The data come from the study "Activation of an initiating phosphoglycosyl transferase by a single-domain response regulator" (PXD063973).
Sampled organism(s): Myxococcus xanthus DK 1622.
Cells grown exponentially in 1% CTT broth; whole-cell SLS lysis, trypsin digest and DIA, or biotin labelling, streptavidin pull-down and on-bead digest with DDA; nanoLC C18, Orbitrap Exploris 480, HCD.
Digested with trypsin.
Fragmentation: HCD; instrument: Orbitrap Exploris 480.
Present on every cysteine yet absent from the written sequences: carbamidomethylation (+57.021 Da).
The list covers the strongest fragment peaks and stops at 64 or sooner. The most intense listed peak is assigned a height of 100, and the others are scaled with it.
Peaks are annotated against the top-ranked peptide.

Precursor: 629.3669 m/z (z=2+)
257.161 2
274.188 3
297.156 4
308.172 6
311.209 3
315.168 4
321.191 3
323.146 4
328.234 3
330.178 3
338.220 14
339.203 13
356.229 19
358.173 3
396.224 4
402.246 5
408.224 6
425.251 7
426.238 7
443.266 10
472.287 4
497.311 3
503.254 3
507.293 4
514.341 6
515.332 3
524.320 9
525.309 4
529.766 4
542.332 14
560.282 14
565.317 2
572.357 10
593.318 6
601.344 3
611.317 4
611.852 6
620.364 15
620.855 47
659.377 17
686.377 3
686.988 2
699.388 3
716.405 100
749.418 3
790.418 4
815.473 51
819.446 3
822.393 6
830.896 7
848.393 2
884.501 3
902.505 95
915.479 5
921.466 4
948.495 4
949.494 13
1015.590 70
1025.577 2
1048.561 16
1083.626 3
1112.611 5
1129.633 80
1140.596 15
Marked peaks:
257.161 → y2-NH3
274.188 → y2
297.156 → internal NLS-H2O
315.168 → internal NLS
321.191 → y6-H2O(2+)
328.234 → a3
338.220 → b3-H2O
339.203 → b3-NH3
356.229 → b3
402.246 → y3
425.251 → b4-H2O
426.238 → b4-NH3
443.266 → b4
515.332 → y4
524.320 → b5-H2O
525.309 → b5-NH3
542.332 → b5
565.317 → y11(2+)
572.357 → y5
620.364 → parent-H2O(2+)
620.855 → parent-NH3(2+)
659.377 → y6
686.377 → b7
699.388 → y7-NH3
716.405 → y7
815.473 → y8
884.501 → y9-H2O
902.505 → y9
1015.590 → y10
1083.626 → b11
1112.611 → y11-NH3
1129.633 → y11
Possible sequences:
  KNLSVGSGLQVR | 99%
Modifications: none
Monoisotopic mass: 1256.7201 Da
Error: -0.7 ppm
Bond coverage: 11 of 11
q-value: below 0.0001
Order taken from the database: none
Likely co-fragmented peptide: AHVEAFVNAAAR/2 at m/z 628.33, with b3 308.172, y6 601.344, y8 819.446, y9 948.495